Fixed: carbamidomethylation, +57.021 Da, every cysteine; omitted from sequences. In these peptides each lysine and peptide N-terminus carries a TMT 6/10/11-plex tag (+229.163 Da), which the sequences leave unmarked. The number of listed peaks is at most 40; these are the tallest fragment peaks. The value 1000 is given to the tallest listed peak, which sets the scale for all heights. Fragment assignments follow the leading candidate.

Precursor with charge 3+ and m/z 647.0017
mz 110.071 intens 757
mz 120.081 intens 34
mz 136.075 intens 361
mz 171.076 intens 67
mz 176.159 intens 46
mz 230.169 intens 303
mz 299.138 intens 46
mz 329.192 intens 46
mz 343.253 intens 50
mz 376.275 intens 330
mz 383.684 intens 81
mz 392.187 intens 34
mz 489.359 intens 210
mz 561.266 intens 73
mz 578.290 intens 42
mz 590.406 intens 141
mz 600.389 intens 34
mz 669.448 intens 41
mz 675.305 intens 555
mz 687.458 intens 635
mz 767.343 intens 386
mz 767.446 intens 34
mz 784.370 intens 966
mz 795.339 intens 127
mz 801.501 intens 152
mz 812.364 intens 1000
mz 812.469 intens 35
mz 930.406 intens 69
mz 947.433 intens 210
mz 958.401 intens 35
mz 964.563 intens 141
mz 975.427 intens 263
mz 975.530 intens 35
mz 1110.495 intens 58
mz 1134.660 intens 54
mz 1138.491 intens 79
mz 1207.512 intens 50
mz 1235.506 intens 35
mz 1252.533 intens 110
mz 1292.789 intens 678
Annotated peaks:
- y1+ +K, 376.275
- y2+ +L, 489.359
- y3+ +T, 590.406
- y4+ +P, 687.458
- y5+ +N, 801.501
- y6+ +Y, 964.563
- b3+ +GNC, 561.266
- b4+ +N, 675.305
- b5+ +H, 812.364
- b6+ +Y, 975.427
- b7+ +Y, 1138.491
- b8+ +N, 1252.533
- y4-H2O+, 669.448
- b5-NH3+, 795.339
- b6-NH3+, 958.401
- b8-NH3+, 1235.506
- a5+, 784.370
- a6+, 947.433
- a7+, 1110.495
- imm(H), 110.071
- imm(Y), 136.075
- whole tag, 230.169
Putative IDs:
  GNCNHYYNPTLK (almost certain)
Mods: only the fixed ones; Formula: C80[13C]8H133N21[15N]2O24S; Precursor mass error: +0.5 ppm; Matched intensity: 78%; Backbone bonds with an ion: 9 of 11; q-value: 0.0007; Observed mass: 1937.983 Da; Stretches of unproven order: G1-C3

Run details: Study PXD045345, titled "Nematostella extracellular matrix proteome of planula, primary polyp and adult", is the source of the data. Material from Nematostella vectensis was analysed. The sample: material: decellularized mesoglea (extracellular matrix). Digestion of the proteins employed trypsin. Data were collected on Q Exactive.